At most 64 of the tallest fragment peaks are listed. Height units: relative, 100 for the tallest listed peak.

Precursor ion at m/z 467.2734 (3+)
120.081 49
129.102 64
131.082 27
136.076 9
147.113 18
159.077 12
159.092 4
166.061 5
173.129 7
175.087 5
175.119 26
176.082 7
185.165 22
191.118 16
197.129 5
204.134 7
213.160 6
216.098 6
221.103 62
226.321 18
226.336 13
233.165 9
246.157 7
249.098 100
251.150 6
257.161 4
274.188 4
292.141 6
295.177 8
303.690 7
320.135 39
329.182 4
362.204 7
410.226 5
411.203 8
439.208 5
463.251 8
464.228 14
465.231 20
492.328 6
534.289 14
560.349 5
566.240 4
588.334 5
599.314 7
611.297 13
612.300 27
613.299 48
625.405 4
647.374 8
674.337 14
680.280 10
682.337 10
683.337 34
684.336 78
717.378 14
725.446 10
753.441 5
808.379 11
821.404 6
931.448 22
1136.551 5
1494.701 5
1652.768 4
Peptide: KLLHNFLATSQK (confidence 0.90)
Modified residues: none
Elemental formula: C64H106N18O17
Precursor error: +0.0 ppm
Backbone bonds with an ion: 7 of 11
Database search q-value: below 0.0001
Protein: Acyl-CoA thioesterase 9 (Acot9, F7ETS0)
Position in protein: 64-75
Species: Rattus norvegicus
Residues whose order the peaks leave open: K1-H4, S10-Q11
What each peak is:
147.113  y(1)+
362.204  y(3)+
463.251  y(4)+
534.289  y(5)+
647.374  y(6)+
492.328  b(4)+
303.690  b(5)++
753.441  b(6)+
129.102  y(1)-H2O+
257.161  y(2)-H2O+
295.177  b(5)-NH3++
725.446  a(6)+
120.081  imm. F

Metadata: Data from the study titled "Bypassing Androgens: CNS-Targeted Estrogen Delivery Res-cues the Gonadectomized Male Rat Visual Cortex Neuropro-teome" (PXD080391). Species of origin: Rattus norvegicus. Sample conditions: strain: Brown Norway; material: visual cortex; treatment: orchiectomy. Enzyme: trypsin. Mass spectrometer used: Orbitrap Exploris 480.